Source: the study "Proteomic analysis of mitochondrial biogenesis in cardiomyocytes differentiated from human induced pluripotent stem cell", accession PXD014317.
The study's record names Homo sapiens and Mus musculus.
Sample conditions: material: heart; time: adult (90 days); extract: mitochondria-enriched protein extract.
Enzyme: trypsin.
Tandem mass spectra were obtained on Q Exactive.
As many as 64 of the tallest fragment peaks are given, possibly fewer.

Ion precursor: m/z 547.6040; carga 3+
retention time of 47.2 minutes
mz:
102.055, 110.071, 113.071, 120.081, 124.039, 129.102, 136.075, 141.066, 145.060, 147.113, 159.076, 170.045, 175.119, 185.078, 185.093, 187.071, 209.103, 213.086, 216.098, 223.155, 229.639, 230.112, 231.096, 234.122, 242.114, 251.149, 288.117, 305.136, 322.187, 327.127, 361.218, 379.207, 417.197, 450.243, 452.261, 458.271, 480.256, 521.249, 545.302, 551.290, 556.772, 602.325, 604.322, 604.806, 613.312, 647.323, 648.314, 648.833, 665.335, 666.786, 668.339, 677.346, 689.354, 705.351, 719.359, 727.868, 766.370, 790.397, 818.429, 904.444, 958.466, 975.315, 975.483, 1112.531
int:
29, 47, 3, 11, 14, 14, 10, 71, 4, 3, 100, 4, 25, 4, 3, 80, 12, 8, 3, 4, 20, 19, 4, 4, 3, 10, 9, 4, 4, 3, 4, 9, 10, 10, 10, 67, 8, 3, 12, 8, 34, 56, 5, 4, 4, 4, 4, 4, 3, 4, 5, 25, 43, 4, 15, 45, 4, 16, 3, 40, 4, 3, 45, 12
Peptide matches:
* GETGALHANTSGSPSVR - 0.99
PTMs: none | Calculated mass: 1639.7914 Da | Mass error: -0.8 ppm | Bond coverage: 14 of 16 | Protein: Ubiquinone biosynthesis O-methyltransferase, mitochondrial (Coq3, Q8BMS4) | Organism: Mus musculus | Precursor neutral mass: 1639.790 Da | Order taken from the database: G1-E2, S15-V16
Peak assignments:
| m/z | ion |
|---|---|
| 102.055 | E immonium |
| 110.071 | H immonium |
| 145.060 | SG internal |
| 159.076 | a2 |
| 175.119 | y1 |
| 185.093 | SP internal |
| 187.071 | b2 |
| 209.103 | HA internal |
| 213.086 | ET-H2O internal |
| 216.098 | NT internal |
| 223.155 | LH-CO internal |
| 229.639 | y4²⁺ |
| 230.112 | TGA internal |
| 231.096 | ET internal |
| 242.114 | GSP internal |
| 251.149 | LH internal |
| 288.117 | b3 |
| 322.187 | ALH internal |
| 327.127 | b4-H2O |
| 361.218 | y3 |
| 379.207 | GALH internal |
| 417.197 | b9-H2O²⁺ |
| 458.271 | y4 |
| 545.302 | y5 |
| 556.772 | y11²⁺ |
| 602.325 | y6 |
| 604.806 | y12-NH3²⁺ |
| 613.312 | y12²⁺ |
| 648.314 | b7-H2O |
| 648.833 | y13²⁺ |
| 668.339 | y14-H2O²⁺ |
| 677.346 | y14²⁺ |
| 689.354 | y7 |
| 727.868 | y15²⁺ |
| 790.397 | y8 |
| 904.444 | y9 |
| 958.466 | y10-NH3 |
| 975.483 | y10 |
| 1112.531 | y11 |